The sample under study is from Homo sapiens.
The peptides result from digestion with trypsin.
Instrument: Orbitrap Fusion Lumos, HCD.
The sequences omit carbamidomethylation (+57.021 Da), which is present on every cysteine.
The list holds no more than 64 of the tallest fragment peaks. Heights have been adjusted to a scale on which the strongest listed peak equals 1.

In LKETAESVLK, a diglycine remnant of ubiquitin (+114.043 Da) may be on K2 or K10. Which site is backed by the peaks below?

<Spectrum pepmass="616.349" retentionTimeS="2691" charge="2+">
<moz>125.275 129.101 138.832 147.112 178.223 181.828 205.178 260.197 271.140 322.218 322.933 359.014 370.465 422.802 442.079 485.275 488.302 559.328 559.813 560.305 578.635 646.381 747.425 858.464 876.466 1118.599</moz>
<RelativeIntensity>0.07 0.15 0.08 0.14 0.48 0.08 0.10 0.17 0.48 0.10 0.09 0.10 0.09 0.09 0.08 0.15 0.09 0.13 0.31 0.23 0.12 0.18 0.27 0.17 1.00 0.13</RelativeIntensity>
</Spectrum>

The ion evidence from y6 at 646.381, y7 at 747.425 and y8 at 876.466 matches a modified K2 and not a modification on K10. site: K2 | peptide: LK(+114.04)ETAESVLK.

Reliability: very high, 99%
Peak assignments:
129.10 → y1-H2O
147.11 → y1
260.20 → y2
485.28 → b3
559.81 → y9++
646.38 → y6
747.43 → y7
858.46 → y8-H2O
876.47 → y8
1118.60 → y9